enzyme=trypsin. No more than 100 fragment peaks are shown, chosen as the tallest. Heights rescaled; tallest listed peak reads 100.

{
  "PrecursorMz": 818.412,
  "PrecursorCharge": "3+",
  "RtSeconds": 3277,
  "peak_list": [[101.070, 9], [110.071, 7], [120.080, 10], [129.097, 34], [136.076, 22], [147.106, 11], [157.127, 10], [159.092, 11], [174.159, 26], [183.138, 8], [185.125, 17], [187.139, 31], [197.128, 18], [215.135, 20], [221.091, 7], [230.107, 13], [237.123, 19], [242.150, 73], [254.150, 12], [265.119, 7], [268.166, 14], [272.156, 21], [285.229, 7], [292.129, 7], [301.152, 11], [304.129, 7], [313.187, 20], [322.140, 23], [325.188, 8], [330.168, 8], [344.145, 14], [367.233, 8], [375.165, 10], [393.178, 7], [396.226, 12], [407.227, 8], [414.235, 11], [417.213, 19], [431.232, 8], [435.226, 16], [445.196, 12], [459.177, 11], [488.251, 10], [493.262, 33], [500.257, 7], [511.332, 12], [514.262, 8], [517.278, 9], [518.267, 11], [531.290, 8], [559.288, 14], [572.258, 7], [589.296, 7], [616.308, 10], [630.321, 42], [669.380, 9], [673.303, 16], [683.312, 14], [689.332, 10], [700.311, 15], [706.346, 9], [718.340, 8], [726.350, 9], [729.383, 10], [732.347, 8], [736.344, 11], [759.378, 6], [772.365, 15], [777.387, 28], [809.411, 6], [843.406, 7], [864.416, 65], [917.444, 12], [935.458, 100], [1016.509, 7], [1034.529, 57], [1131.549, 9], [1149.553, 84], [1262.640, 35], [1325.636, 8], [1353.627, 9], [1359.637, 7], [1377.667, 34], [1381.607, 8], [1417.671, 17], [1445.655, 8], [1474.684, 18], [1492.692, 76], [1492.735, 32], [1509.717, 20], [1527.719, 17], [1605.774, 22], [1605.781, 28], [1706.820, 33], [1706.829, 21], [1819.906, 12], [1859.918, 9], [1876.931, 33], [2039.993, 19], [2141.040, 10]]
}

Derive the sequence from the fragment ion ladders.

Given a precursor m/z of 818.412 and a charge of 3+, the neutral mass equals 2452.214 Da.

Start at 19.018 (water plus a proton) and follow the y series from the C-terminus:
y ion 493.262: +474.244 = an unassigned stretch
y ion 630.321: +137.059 = H
y ion 777.387: +147.066 = F
y ion 864.416: +87.029 = S
y ion 935.458: +71.042 = A
y ion 1034.529: +99.071 = V
y ion 1149.553: +115.024 = D
y ion 1262.640: +113.087 = L/I
y ion 1377.667: +115.027 = D
y ion 1492.692: +115.025 = D
y ion 1605.774: +113.082 = L/I
y ion 1706.820: +101.046 = T
y ion 1819.906: +113.086 = L/I
y ion 1876.931: +57.025 = G
y ion 2039.993: +163.062 = Y
y ion 2141.040: +101.047 = T
End of the y ladder to MH+: 312.18 = an unassigned stretch

Here is the b series, read from the N-terminus and starting from a proton (1.007):
b ion 242.150: +241.143 = a gap that could be L/I + Q
b ion 313.187: +71.037 = A
b ion 414.235: +101.048 = T

Result: [241.143 Da]ATYGLTLDDLDVASFH[474.244 Da], incomplete where a mass is shown. Read L as L or I.

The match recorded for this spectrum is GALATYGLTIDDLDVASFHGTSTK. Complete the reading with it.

GAL accounts for the 241.143 gap (calc. 241.143).
GTSTK accounts for the 474.244 gap (calc. 474.244).
Total: 2452.212 Da calculated, 2452.214 Da from the precursor.

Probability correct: 99%
Fragment matches:
101.070	a2+
110.071	imm H
120.080	imm F
136.076	imm Y
159.092	y3-H2O++
221.091	int YG
237.123	int TY-CO
242.150	b3+
265.119	int TY
304.129	int TYG-H2O
313.187	b4+
322.140	int TYG
330.168	int TID
344.145	int IDD
393.178	int ATYG
396.226	b5-H2O+
414.235	b5+
435.226	int TYGL
445.196	int TIDD
493.262	y5+
559.288	b6-H2O+
616.308	b7-H2O+
630.321	y6+
689.332	y13++
759.378	y7-H2O+
777.387	y7+
864.416	y8+
917.444	y9-H2O+
935.458	y9+
1016.509	y10-H2O+
1034.529	y10+
1131.549	y11-H2O+
1149.553	y11+
1262.640	y12+
1377.667	y13+
1474.684	y14-H2O+
1492.692	y14+
1605.774	y15+
1706.820	y16+
1819.906	y17+
1859.918	y18-NH3+
1876.931	y18+
2039.993	y19+
2141.040	y20+